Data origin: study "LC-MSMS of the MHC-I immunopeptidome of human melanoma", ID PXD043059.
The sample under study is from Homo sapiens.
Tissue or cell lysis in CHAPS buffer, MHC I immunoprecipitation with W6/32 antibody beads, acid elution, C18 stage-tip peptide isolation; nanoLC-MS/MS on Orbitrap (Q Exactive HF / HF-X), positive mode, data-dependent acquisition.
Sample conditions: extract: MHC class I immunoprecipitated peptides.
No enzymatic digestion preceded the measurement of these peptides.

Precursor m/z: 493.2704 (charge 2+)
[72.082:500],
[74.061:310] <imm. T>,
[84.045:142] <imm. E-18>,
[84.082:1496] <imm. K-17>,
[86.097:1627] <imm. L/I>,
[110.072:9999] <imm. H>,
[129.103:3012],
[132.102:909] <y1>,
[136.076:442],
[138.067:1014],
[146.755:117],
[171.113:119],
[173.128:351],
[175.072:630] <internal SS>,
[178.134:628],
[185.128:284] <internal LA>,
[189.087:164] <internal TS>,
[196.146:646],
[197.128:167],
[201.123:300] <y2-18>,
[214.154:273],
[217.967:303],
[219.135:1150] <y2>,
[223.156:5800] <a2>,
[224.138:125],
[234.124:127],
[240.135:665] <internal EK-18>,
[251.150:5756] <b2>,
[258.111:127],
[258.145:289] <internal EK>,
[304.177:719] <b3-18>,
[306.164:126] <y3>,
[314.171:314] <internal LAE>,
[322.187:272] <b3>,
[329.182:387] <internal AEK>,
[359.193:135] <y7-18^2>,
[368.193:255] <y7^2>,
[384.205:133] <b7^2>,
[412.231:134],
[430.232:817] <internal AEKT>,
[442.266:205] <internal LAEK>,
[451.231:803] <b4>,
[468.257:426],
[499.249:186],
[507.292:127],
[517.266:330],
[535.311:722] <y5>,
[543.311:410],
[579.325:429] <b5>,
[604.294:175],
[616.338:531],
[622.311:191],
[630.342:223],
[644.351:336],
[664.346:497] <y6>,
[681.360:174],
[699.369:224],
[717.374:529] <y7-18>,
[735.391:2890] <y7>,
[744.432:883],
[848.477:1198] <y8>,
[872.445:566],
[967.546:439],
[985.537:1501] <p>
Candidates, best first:
- HLAEKTSSL (0.99)
Chemical formula: C42H72N12O15
Calculated monoisotopic mass: 984.5240 Da
Precursor mass error: +2.3 ppm
Intensity explained: 76%
Backbone bonds with an ion: 8 of 8
Protein match: Protein virilizer homolog (VIRMA, Q69YN4)
Location: 572-580
Protein's organism: Homo sapiens